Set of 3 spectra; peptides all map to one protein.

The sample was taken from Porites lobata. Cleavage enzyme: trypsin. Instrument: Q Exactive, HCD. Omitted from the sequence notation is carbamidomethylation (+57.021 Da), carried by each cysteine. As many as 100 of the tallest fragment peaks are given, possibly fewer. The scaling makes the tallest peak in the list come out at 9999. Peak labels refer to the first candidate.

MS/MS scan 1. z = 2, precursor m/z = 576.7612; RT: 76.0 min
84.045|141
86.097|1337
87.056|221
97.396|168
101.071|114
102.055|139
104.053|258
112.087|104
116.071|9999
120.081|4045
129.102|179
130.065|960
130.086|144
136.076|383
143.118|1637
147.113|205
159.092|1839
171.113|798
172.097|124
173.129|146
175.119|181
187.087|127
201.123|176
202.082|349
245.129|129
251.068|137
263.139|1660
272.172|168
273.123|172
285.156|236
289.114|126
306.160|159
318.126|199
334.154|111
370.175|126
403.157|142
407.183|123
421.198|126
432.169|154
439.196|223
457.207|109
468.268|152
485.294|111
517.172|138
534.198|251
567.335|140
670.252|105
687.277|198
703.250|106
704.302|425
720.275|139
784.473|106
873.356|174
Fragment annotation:
* 116.071 = y1
* 120.081 = immonium F
* 159.092 = immonium W
* 263.139 = y2
* 143.118 = a2
* 171.113 = b2
* 704.302 = b7
* 202.082 = int(NS)
* 104.053 = immonium M
* 285.156 = b3
* 87.056 = immonium N
* 318.126 = int(MW)
* 687.277 = b7-NH3
* 873.356 = b8-NH3
* 306.160 = int(WF-CO)
* 432.169 = int(NMW)
* 403.157 = int(NSSN)
* 245.129 = y2-H2O
* 289.114 = int(NSS)
* 334.154 = int(WF)
Top hit: AVNSSNMWFP
Match confidence: high, 98%

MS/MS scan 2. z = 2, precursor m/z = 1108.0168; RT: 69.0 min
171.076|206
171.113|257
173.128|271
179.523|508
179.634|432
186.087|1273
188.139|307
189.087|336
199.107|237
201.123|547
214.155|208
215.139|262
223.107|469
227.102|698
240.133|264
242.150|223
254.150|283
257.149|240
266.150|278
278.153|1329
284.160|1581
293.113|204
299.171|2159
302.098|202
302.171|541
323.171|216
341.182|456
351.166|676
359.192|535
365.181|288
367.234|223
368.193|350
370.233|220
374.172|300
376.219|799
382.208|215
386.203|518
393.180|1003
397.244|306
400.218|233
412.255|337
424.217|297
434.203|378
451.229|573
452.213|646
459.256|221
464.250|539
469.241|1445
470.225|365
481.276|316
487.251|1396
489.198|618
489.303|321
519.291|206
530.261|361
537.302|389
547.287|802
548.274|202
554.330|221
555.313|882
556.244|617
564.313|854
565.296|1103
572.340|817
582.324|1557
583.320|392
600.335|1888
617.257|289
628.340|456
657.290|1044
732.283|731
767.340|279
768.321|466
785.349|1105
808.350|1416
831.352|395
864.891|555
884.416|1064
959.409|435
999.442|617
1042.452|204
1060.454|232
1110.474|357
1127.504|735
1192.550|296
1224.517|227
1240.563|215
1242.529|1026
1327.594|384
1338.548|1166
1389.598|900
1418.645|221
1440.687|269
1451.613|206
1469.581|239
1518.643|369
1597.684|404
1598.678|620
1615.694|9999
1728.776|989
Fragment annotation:
* 284.160 = b3-H2O
* 487.251 = int(LPEF)
* 278.153 = y2
* 785.349 = y6
* 884.416 = y7
* 657.290 = y5
* 393.180 = y3
* 1127.504 = y9
* 1598.678 = y13-NH3 M+1
* 999.442 = y8
* 556.244 = y4
* 302.171 = b3
* 359.192 = b4
* 768.321 = y6-NH3
* 341.182 = b4-H2O
* 1597.684 = y13-NH3
* 470.225 = b5-H2O
* 1110.474 = y9-NH3
* 189.087 = b2
* 374.172 = int(PEF)
* 767.340 = y6-H2O
* 1224.517 = y10-NH3
* 171.076 = b2-H2O
Top hit: TSLGELPEFNQDVQTYDMK
Match confidence: high, 99%

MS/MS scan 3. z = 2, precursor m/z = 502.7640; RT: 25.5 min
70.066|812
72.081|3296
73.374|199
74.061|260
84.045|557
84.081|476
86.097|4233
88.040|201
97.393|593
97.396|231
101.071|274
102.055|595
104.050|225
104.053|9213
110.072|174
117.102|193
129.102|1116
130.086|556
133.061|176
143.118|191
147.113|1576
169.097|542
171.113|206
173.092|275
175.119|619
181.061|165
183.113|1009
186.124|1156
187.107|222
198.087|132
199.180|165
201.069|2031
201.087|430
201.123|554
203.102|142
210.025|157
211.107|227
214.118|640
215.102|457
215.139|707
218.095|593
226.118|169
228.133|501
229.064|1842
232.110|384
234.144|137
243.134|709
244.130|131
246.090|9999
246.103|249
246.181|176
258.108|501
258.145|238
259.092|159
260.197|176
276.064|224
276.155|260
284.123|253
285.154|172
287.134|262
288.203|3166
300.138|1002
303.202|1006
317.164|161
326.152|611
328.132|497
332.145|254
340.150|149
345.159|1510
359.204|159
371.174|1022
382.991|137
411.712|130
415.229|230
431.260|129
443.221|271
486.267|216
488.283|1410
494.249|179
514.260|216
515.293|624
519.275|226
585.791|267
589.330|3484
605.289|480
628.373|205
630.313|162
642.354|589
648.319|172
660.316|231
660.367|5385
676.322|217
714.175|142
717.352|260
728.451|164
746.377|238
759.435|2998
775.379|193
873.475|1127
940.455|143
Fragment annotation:
* 246.090 = b2
* 104.053 = immonium M
* 660.367 = y7
* 589.330 = y6
* 72.081 = immonium V
* 759.435 = y8
* 229.064 = b2-NH3
* 147.113 = y1
* 345.159 = b3
* 488.283 = y5
* 186.124 = int(NV-CO)
* 873.475 = y9
* 129.102 = y1-H2O
* 303.202 = y3
* 214.118 = int(NV)
* 218.095 = a2
* 642.354 = y7-H2O
* 84.045 = immonium Q-NH3
* 130.086 = y1-NH3
* 328.132 = b3-NH3
* 84.081 = immonium K-NH3
* 173.092 = int(AT)
* 101.071 = immonium Q
* 287.134 = int(TGQ)
* 74.061 = immonium T
* 171.113 = int(VA)
* 143.118 = int(VA-CO)
* 494.249 = precursor-NH3 2+
* 246.181 = y2
* 285.154 = int(NVA)
* 317.164 = a3
* 431.260 = y4
Top hit: MNVATGQGVK
Match confidence: high, 99%

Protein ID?
Uncharacterized protein (PLOB_00044627, A0ABN8PKS5).

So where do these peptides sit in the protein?
TSLGELPEFNQDVQTYDMK (9-27), MNVATGQGVK (69-78), AVNSSNMWFP (79-88).

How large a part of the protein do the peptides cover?
Of the 124 residues in the protein, the peptides cover 39, or 31%.